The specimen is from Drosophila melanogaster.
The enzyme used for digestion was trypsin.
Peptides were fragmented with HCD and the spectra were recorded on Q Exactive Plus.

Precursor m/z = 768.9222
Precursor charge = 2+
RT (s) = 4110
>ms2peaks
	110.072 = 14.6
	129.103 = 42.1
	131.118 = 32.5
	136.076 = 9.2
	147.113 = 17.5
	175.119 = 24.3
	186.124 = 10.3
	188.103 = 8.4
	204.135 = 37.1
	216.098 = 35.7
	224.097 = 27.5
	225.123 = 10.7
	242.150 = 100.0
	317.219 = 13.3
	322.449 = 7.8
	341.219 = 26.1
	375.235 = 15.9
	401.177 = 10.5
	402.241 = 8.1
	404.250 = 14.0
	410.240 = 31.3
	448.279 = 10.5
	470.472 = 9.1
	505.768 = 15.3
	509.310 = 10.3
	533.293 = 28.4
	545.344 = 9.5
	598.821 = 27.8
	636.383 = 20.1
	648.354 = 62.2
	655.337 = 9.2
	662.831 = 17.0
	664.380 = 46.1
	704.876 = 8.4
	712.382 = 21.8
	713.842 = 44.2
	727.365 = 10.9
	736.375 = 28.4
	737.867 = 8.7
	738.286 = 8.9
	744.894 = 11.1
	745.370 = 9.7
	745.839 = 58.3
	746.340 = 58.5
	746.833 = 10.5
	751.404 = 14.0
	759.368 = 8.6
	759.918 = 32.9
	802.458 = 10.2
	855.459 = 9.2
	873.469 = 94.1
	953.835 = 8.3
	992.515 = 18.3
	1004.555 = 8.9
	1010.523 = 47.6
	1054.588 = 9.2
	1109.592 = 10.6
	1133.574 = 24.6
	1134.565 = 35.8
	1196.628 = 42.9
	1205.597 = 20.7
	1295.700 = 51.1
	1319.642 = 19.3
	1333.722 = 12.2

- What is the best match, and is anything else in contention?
  IQVSVHPKDESLGK (prob. 99%)

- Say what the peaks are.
  y1	147.113
y2	204.135
y3	317.219
y4	404.250
y5	533.293
y8	873.469
y9	1010.523
y9²⁺	505.768
y10	1109.592
y11	1196.628
y11²⁺	598.821
y12	1295.700
y12²⁺	648.354
y13²⁺	712.382
b2	242.150
b3	341.219
b6	664.380
b9	1004.555
b12	1333.722
y1-H2O	129.103
y2-H2O	186.124
y8-H2O	855.459
y9-H2O	992.515
b2-NH3	225.123
b4-H2O	410.240
b5-H2O	509.310
a6	636.383
precursor-H2O²⁺	759.918
immonium H	110.072